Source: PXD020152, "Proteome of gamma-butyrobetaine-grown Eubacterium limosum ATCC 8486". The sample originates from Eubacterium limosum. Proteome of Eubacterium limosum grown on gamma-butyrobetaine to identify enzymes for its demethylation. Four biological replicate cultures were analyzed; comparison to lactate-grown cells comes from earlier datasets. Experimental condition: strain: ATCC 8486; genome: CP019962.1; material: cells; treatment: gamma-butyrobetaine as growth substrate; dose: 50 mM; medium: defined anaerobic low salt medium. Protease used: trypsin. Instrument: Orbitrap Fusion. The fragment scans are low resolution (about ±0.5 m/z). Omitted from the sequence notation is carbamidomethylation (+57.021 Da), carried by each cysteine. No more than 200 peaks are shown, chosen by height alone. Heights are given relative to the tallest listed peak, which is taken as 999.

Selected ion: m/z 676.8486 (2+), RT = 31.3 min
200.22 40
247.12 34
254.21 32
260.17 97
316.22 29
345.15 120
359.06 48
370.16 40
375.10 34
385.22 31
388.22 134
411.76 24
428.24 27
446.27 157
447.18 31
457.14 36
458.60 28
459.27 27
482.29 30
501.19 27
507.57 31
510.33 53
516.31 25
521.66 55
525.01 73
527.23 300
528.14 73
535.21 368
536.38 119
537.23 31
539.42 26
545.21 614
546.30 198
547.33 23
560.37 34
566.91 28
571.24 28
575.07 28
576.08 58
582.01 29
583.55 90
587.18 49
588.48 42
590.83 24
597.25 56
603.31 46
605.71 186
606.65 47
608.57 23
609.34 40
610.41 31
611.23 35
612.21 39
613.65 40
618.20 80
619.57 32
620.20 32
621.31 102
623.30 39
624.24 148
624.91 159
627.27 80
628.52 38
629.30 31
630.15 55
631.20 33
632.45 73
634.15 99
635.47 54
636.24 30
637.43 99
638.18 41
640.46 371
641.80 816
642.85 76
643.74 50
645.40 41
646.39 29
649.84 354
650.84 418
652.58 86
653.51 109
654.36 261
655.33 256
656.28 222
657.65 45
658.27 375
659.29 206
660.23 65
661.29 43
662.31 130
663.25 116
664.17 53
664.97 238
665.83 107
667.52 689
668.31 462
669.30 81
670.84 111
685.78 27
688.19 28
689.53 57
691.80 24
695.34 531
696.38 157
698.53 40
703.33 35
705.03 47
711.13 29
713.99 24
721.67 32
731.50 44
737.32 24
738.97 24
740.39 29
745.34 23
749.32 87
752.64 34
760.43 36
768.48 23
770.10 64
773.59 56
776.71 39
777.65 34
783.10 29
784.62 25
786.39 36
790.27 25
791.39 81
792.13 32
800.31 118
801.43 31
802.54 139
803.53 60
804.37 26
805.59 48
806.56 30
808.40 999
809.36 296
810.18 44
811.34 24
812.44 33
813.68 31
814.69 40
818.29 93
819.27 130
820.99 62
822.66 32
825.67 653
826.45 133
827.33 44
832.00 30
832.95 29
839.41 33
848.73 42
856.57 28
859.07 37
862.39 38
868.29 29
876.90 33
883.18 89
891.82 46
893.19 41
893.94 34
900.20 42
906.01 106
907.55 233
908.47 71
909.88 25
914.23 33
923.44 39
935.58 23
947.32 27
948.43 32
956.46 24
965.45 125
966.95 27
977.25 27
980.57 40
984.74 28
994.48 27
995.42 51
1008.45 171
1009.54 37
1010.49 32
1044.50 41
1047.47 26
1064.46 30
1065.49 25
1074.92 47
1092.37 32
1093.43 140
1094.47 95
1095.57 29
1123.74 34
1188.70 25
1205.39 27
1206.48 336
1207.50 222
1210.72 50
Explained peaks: 260.17 y2 +IK; 388.22 y3 +Q; 535.21 y4 +F; 695.34 y5 +C; 808.40 y6 +L; 907.55 y7 +V; 1008.45 y8 +T; 605.71 y10^2 +SD; 641.80 y11^2 +A; 345.15 b4; 446.27 b5 +T; 545.21 b6 +V; 658.27 b7 +L; 818.29 b8 +C; 965.45 b9 +F; 1093.43 b10 +Q; 1206.48 b11 +I; 791.39 y6-NH3; 527.23 b6-H2O; 800.31 b8-H2O; 667.52 precursor-H2O^2; 447.18 b5+i; 528.14 b6-H2O+i; 536.38 y4+i; 546.30 b6+i; 659.29 b7+i; 696.38 y5+i; 801.43 b8-H2O+i; 809.36 y6+i; 908.47 y7+i; 1009.54 y8+i; 1094.47 b10+i; 1207.50 b11+i
Candidate peptides:
1) AASDTVLCFQIK [high, 99%]
Modified residues: only the fixed ones | Elemental formula: C59H97N15O19S | Calculated monoisotopic mass: 1351.6806 Da | Precursor error: +1.5 ppm | Backbone bonds with an ion: 10 of 11 | From protein: Uncharacterized protein (B2M23_00660, A0AAC9QR19) | Position in protein: 227-238 | Organism: Eubacterium limosum | Measured neutral mass: 1351.683 Da